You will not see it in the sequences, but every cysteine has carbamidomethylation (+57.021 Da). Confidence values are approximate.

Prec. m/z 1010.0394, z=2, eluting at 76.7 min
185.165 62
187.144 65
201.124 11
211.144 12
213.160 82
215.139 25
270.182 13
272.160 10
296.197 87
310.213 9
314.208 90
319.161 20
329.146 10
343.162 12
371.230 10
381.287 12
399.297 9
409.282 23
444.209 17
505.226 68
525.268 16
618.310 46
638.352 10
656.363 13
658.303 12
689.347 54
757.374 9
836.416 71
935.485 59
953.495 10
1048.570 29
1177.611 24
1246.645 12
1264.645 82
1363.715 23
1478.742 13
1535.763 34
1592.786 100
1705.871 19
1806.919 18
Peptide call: IVTIGGDVSEIVFALGEGDK (confident, 99%)
Chemical formula: C90H147N21O31; Theoretical neutral mass: 2018.0572 Da; Error: +3.5 ppm; Backbone bonds with an ion: 16 of 19; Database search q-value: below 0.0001; Organism: Photorhabdus laumondii; Neutral mass: 2018.064 Da
Labelled peaks: 319.161 -> y3 +GDK | 505.226 -> y5 +GE | 618.310 -> y6 +L | 689.347 -> y7 +A | 836.416 -> y8 +F | 935.485 -> y9 +V | 1048.570 -> y10 +I | 1177.611 -> y11 +E | 1264.645 -> y12 +S | 1363.715 -> y13 +V | 1478.742 -> y14 +D | 1535.763 -> y15 +G | 1592.786 -> y16 +G | 1705.871 -> y17 +I | 1806.919 -> y18 +T | 953.495 -> y19^2+ +V | 213.160 -> b2 +IV | 314.208 -> b3 +T | 656.363 -> b7 | 1246.645 -> y12-H2O | 296.197 -> b3-H2O | 409.282 -> b4-H2O | 638.352 -> b7-H2O | 185.165 -> a2 | 187.144 -> internal-TI-CO | 201.124 -> internal-VT | 215.139 -> internal-TI | 272.160 -> internal-TIG | 329.146 -> internal-GGDV | 343.162 -> internal-IGGD | 371.230 -> internal-VTIG

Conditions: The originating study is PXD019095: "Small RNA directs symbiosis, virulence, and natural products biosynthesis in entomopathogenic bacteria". Species of origin: Photorhabdus laumondii. The peptides result from digestion with trypsin. Data were collected on Q Exactive.